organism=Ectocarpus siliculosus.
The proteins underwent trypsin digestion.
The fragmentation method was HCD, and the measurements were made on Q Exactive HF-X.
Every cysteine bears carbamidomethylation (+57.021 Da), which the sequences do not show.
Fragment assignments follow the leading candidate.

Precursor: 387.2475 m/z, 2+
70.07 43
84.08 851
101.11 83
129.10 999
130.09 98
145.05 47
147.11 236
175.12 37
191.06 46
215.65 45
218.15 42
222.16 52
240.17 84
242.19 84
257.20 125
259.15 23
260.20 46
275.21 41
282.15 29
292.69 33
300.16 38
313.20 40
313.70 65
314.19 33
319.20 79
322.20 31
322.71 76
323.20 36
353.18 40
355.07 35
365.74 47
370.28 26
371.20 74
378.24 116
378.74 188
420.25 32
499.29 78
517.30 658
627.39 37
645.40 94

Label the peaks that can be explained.
y(1)+: 147.11
y(2)+: 218.15
y(3)+: 319.20
y(4)+: 420.25
y(5)+: 517.30
y(5)++: 259.15
y(6)+: 645.40
y(6)++: 323.20
b(2)+: 257.20
b(6)+: 627.39
b(6)++: 314.19
y(1)-H2O+: 129.10
y(1)-NH3+: 130.09
y(5)-H2O+: 499.29
b(2)-NH3+: 240.17
a(1)+: 101.11
parent-H2O++: 378.24
parent-NH3++: 378.74
internal PTT-H2O: 282.15
internal PTT: 300.16
internal PTTA: 371.20
immonium P: 70.07
immonium K-NH3: 84.08

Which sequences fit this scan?
KKPTTAK (confident)

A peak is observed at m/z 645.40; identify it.
What appears at m/z 645.40 is y(6)+, namely the last 6 residues (KPTTAK), charge 1+.

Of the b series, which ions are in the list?
b2 and b6.

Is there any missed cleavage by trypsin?
Yes, 1; the enzyme did not cut after K1.

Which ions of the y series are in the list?
y1, y2, y3, y4, y5 and y6.